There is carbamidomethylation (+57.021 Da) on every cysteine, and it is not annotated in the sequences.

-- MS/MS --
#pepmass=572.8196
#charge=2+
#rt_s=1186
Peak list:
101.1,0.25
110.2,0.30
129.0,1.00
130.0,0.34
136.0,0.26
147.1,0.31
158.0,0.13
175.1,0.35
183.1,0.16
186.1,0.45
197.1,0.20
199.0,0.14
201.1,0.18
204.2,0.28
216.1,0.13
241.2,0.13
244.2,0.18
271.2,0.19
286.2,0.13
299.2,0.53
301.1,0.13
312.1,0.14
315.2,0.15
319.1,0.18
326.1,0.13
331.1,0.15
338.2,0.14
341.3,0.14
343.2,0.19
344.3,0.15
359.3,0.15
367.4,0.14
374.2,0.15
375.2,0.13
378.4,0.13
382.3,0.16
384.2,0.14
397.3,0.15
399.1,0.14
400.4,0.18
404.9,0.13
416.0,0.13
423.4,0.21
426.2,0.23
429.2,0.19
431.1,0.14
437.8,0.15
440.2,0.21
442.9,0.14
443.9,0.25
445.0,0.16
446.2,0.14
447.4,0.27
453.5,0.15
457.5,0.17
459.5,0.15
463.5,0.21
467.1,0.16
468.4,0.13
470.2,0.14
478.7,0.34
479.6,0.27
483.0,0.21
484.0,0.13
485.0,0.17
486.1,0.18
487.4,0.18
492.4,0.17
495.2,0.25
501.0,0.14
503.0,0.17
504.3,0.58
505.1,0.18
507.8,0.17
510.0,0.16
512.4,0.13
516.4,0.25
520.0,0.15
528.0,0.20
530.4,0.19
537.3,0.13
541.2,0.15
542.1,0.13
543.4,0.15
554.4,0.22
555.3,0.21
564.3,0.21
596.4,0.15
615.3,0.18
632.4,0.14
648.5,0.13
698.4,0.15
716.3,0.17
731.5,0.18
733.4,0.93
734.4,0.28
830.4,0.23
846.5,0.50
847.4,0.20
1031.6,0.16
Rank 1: LGQITQGKDGK
Assignment confidence: very strong, 99%
PTMs: none
Elemental formula: C48H85N15O17
Calculated monoisotopic mass: 1143.6248 Da
Error: -0.1 ppm
Matched intensity: 33%
Bonds covered: 9 of 10
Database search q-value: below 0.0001
Protein match: Protein PRRC2B (Prrc2b, Q7TPM1)
Position in protein: 5-15
Measured neutral mass: 1143.625 Da
Order taken from the database: G2-Q3
Explained peaks:
129.0 y1-H2O
733.4 y7
504.3 y5
299.2 b3
846.5 y8
186.1 y2-H2O
147.1 y1
734.4 y7+i
204.2 y2
447.4 y4
847.4 y8+i
271.2 a3
319.1 y3
615.3 y6-NH3
505.1 y5+i
1031.6 y10
698.4 b7
632.4 y6
367.4 y7²⁺
301.1 y3-H2O

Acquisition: Organism: Mus musculus. Proteins were digested with trypsin. MS2 resolution: low (0.5 m/z tolerance).